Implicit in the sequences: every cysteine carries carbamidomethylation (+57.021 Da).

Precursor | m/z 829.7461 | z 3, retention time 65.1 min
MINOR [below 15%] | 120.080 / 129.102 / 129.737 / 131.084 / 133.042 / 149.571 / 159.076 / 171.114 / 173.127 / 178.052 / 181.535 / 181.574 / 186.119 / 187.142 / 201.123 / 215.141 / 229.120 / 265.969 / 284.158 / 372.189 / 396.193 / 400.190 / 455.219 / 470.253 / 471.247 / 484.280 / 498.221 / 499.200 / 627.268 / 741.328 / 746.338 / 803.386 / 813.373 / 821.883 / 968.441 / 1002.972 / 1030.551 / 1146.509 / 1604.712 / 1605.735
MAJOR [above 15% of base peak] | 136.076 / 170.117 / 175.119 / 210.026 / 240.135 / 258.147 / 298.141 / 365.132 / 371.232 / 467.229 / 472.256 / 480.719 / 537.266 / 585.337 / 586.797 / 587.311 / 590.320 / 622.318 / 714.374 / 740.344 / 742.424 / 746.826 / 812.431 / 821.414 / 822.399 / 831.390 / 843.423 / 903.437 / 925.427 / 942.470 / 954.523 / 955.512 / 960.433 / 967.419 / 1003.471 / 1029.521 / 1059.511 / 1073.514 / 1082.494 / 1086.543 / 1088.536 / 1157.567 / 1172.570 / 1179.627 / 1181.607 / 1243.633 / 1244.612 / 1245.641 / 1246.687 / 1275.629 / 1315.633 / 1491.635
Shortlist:
1) HSLCELYGIVASAGSVEELPAER, probability 99%
Molecular formula: C107H171N29O37S | Explained intensity: 45% | Bonds covered: 16 of 22 | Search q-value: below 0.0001 | Protein: Perilipin-4 (PLIN4, Q96Q06) | Protein positions: 1307-1329 | Species: Homo sapiens | Measured neutral mass: 2486.216 Da | Stretches of unproven order: H1-C4, Y7-G8, P20-E22
Ions assigned:
1073.514  b9
960.433  b8
472.256  y4
1086.543  y10
843.423  y7
240.135  internal VAS-H2O
175.119  y1
585.337  y5
1244.612  y12
740.344  b6
1172.570  b10
714.374  y6
136.076  Imm-Y
942.470  y8
1029.521  y9
537.266  b9²⁺
371.232  internal IVAS
480.719  b8²⁺
1157.567  y11
586.797  b10²⁺
1315.633  y13
298.141  internal PAE
1243.633  b11
258.147  internal VAS
622.318  b11²⁺
627.268  b5
455.219  y4-NH3
471.247  internal VEEL
498.221  b4
133.042  Imm-C(cam)

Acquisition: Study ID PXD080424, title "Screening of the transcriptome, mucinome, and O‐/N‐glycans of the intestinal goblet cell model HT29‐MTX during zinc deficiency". organism=Homo sapiens. Proteins were digested with trypsin. How were the spectra acquired? On Orbitrap Eclipse, using HCD.